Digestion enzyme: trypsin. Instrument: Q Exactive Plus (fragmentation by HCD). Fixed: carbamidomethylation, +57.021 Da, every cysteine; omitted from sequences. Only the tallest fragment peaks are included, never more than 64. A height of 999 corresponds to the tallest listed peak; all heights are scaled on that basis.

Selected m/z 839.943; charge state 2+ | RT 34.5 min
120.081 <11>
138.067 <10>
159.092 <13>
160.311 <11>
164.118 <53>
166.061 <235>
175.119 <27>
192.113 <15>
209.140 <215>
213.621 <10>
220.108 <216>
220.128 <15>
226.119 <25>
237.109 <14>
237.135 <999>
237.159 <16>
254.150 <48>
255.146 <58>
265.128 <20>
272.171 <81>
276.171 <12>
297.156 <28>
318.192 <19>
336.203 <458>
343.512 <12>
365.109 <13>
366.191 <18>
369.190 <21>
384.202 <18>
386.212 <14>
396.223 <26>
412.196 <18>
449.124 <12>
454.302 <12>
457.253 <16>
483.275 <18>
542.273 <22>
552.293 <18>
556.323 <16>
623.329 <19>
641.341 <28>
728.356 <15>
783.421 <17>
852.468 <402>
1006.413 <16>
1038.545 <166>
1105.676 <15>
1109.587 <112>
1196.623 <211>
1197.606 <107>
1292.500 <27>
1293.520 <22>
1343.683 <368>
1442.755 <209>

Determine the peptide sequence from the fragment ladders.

The 2+ precursor at m/z 839.943 corresponds to a neutral mass of 1677.871 Da.

Stepping through the y ions from the C-terminus, beginning from water plus a proton (19.018):
y1 175.119: +156.101 = R
y2 272.171: +97.052 = P
y3 386.212: +114.041 = N
y4 457.253: +71.041 = A
y5 556.323: +99.070 = V
y 852.468: +296.145 = a gap that this step does not resolve
y 1038.545: +186.077 = W
y 1109.587: +71.042 = A
y 1196.623: +87.036 = S
y 1343.683: +147.060 = F
y 1442.755: +99.072 = V
Subtract the last y ion from the whole peptide (MH+): 236.12 = tentatively H + V, order unknown

Starting from a proton (1.007), the b series reads from the N-terminus:
b2 237.135: +236.128 = tentatively H + V, order unknown
b3 336.203: +99.068 = V
b4 483.275: +147.072 = F
b6 641.341: +158.066 = tentatively A + S, or G + T, order unknown

That gives <236.128>VFSAW<296.145>VANPR; these steps do not settle the rest.

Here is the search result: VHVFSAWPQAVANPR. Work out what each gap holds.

236.128 Da is VH, whose residues add up to 236.127.
296.145 Da is PQA, whose residues add up to 296.148.
Total: 1677.874 Da calculated, 1677.871 Da from the precursor.

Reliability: 99%
Annotated peaks:
175.119: y1
272.171: y2
386.212: y3
457.253: y4
556.323: y5
852.468: y8
1038.545: y9
1109.587: y10
1196.623: y11
1343.683: y12
1442.755: y13
237.135: b2
336.203: b3
483.275: b4
641.341: b6
255.146: y2-NH3
369.190: y3-NH3
318.192: b3-H2O
552.293: b5-H2O
623.329: b6-H2O
209.140: a2
226.119: int PQ
297.156: int PQA
384.202: int HVF
396.223: int PQAV
412.196: int WPQ
120.081: imm. F
159.092: imm. W